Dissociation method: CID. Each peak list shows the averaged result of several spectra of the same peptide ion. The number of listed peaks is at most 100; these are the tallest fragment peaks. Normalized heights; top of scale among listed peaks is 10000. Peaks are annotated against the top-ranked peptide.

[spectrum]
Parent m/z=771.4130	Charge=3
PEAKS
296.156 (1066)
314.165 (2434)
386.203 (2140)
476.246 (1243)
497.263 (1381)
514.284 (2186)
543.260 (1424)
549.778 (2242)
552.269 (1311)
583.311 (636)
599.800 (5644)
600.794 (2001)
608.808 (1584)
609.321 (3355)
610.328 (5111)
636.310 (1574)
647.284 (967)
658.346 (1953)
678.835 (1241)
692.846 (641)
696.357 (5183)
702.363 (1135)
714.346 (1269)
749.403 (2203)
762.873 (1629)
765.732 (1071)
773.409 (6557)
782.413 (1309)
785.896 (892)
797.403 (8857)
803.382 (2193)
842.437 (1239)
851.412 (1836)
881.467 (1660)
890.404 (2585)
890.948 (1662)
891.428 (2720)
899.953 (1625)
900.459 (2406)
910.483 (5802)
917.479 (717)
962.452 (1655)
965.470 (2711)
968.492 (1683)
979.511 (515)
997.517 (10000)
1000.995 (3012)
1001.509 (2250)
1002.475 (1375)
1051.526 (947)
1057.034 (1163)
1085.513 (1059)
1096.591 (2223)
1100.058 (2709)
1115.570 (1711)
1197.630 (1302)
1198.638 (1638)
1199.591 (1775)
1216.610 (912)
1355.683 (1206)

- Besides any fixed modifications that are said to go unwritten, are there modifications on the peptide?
  No, none.

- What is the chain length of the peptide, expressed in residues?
  The peptide has 22 residues.

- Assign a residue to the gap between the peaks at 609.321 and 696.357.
  The interval measures 87.036 and matches serine (S), residue mass 87.032.

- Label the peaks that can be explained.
  y5 (609.321), y6 (696.357), y7 (797.403), y8 (910.483), y9 (997.517), y10 (1096.591), y11 (1197.630), y16^2 (851.412), y17^2 (899.953), y21^2 (1100.058), b4 (386.203), b5 (514.284), b8 (782.413), b9 (881.467), b10 (968.492), b11 (1115.570), b12 (1216.610), b12^2 (608.808), b13^2 (658.346), y5-H2O^2 (296.156), y9-H2O (979.511), y16-H2O^2 (842.437), y17-H2O^2 (890.948), y17-NH3^2 (891.428), b5-NH3 (497.263), b10-NH3^2 (476.246), b11-NH3^2 (549.778), b12-NH3 (1199.591), b12-H2O^2 (599.800), b14-H2O^2 (692.846), b15-H2O^2 (749.403), parent-NH3^3 (765.732), y17^2 isotope (900.459), y11 isotope (1198.638)

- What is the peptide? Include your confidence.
  1) ISANKPGNVSFTVSLTSPLDHK: 99%